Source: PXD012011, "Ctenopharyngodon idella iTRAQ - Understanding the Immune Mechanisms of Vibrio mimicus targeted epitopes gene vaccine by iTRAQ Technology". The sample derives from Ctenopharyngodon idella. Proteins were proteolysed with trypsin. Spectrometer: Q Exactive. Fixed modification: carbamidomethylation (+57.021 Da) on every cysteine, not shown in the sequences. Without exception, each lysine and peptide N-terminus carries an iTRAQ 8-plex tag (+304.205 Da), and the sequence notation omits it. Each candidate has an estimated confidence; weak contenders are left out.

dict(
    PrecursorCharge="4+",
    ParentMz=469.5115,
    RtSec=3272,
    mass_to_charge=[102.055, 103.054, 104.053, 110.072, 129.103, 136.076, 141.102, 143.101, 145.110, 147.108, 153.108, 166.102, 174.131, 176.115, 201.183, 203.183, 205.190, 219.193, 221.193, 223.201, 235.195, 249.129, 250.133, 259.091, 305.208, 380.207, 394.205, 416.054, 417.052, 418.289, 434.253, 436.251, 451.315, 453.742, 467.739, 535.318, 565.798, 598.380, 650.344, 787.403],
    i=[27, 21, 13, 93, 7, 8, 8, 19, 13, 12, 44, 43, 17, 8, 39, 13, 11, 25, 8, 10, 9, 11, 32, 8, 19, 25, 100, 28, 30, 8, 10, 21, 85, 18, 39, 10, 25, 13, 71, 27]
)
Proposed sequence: MVN(deam)HFITEFK
Estimated probability: 99%
Also possible: none in contention
Elemental formula: C73[13C]14H135N19[15N]2O22S | Explained intensity: 53% | Bonds covered: 7 of 9 | Measured neutral mass: 1874.017 Da
Assignments:
- y1, 451.315
- y2, 598.380
- b1, 436.251
- b2, 535.318
- b3, 650.344
- b4, 787.403
- b4(2+), 394.205
- b5(2+), 467.739
- b7-18(2+), 565.798
- imm E, 102.055
- imm M, 104.053
- imm H, 110.072
- whole tag, 305.208